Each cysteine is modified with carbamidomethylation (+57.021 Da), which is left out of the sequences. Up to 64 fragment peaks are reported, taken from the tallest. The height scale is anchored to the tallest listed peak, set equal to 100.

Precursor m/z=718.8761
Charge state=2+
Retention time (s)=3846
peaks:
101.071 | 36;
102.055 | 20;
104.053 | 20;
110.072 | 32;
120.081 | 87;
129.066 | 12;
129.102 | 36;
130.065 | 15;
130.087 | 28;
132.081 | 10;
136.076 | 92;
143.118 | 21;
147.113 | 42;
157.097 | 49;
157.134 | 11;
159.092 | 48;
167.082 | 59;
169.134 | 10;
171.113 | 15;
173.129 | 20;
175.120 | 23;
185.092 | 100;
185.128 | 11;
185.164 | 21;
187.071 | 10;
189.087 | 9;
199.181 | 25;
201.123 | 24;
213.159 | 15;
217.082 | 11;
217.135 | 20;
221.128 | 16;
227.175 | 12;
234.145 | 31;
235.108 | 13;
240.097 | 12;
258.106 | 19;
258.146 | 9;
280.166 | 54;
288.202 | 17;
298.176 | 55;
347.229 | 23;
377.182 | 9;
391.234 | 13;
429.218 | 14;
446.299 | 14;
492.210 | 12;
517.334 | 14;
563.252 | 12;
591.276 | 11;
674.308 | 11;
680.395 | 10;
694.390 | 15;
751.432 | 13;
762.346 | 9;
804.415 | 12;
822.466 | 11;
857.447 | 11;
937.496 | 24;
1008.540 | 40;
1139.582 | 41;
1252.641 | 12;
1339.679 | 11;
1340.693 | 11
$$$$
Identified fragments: 147.11 y1 +K | 234.15 y2 +S | 347.23 y3 +L | 446.30 y4 +V | 517.33 y5 +A | 680.40 y6 +Y | 751.43 y7 +A | 822.47 y8 +A | 937.50 y9 +D | 1008.54 y10 +A | 1139.58 y11 +M | 1252.64 y12 +I | 1339.68 y13 +S | 185.09 b2 +PS | 298.18 b3 +I | 429.22 b4 +M | 129.10 y1-H2O | 130.09 y1-NH3 | 167.08 b2-H2O | 280.17 b3-H2O | 157.10 a2 | 143.12 internal-AV-CO | 171.11 internal-AV | 173.13 internal-SI-CO | 185.16 internal-VL-CO | 187.07 internal-AD | 201.12 internal-SI | 213.16 internal-VL | 235.11 internal-AY | 258.11 internal-ADA | 377.18 internal-AAYA | 104.05 imm. M | 136.08 imm. Y | 1340.69 y13 M+1
Potential peptides:
#1 PSIMADAAYAVLSK | 99%
Mods: none
Monoisotopic mass: 1435.7381 Da
Precursor mass error: -0.3 ppm
Matched intensity: 64%
Cleavages seen: 13 of 13
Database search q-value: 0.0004
Precursor neutral mass: 1435.738 Da
Stretches of unproven order: none

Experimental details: Proteins were cut into peptides with trypsin. Fragmentation method: HCD.